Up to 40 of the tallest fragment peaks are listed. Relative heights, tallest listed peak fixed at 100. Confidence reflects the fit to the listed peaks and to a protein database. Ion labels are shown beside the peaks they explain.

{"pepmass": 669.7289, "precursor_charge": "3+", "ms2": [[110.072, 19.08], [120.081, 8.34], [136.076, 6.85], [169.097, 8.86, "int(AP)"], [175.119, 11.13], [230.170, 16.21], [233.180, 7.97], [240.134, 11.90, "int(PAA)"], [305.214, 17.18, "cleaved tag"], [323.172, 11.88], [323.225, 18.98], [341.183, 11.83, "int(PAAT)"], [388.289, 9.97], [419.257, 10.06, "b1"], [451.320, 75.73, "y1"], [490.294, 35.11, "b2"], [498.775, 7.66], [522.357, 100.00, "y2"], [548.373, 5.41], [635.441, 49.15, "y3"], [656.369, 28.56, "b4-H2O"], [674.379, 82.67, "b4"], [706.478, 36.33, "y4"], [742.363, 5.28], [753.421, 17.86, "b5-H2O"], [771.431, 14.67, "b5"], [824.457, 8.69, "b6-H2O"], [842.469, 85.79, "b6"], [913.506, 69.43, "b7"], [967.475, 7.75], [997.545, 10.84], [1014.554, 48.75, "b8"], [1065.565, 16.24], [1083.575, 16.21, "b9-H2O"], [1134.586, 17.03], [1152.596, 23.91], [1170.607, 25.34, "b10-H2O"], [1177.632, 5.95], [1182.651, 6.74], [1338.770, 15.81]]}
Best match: [TMTpro]-NAPSPAATSSLAIAK[TMTpro]
Reliability: firm
Modifications: a TMTpro tag on the N-terminus and a TMTpro tag on K15; Theoretical neutral mass: 2006.1657 Da; Mass error: -0.4 ppm; Bonds covered: 11 of 14; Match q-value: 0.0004; Source protein: L-2-hydroxyglutarate dehydrogenase, mitochondrial (L2HGDH, A0A9F2NQW5); Residues: 422-436; Species: Python bivittatus; Precursor neutral mass: 2006.165 Da; Order not fixed by the main ion series: P3-S4, S9-L11

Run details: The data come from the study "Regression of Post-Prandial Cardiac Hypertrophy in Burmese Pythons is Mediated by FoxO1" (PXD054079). The sample analysed here came from Python bivittatus. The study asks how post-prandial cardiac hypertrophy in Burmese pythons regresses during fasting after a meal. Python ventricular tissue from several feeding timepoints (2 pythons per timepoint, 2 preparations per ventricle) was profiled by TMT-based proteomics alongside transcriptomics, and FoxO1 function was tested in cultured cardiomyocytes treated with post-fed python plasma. The sample: material: heart ventricle tissue; mixed: pooled feeding timepoints (TMT multiplex). The digest was prepared with trypsin. Analysis was carried out on Q Exactive HF-X. Multiply charged fragments may be listed at their singly charged m/z, since the data were charge-deconvoluted.